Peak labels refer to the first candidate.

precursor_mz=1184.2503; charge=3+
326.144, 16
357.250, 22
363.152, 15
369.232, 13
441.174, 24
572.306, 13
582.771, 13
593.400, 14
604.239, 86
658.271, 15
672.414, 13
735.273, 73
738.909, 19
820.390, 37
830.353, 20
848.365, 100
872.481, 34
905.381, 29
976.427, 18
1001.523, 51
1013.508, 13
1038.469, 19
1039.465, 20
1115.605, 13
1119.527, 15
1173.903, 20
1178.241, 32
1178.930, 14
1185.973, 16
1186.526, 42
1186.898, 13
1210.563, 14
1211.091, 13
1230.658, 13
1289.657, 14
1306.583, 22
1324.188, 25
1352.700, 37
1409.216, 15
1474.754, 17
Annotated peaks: 357.250 y3 +PLK, 872.481 y8, 1001.523 y9 +E, 1230.658 y22²⁺, 326.144 b3 +SHT, 441.174 b4 +D, 604.239 b5 +Y, 735.273 b6 +M, 848.365 b7 +I, 905.381 b8 +G, 976.427 b9 +A, 1038.469 b19²⁺, 830.353 b7-H2O, 1210.563 b22-NH3²⁺, 1178.241 precursor-H2O³⁺
Possible peptides:
1. SHTDYMIGADTLLNDAEDLFTLIESNEGKPLK - 90%
PTMs: none | Monoisotopic mass: 3549.7185 Da | Bond coverage: 12 of 31 | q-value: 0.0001

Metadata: Source organism: Adineta vaga. Sample conditions: material: whole animal soluble protein extract. The digesting enzyme was trypsin. Instrument: timsTOF Pro.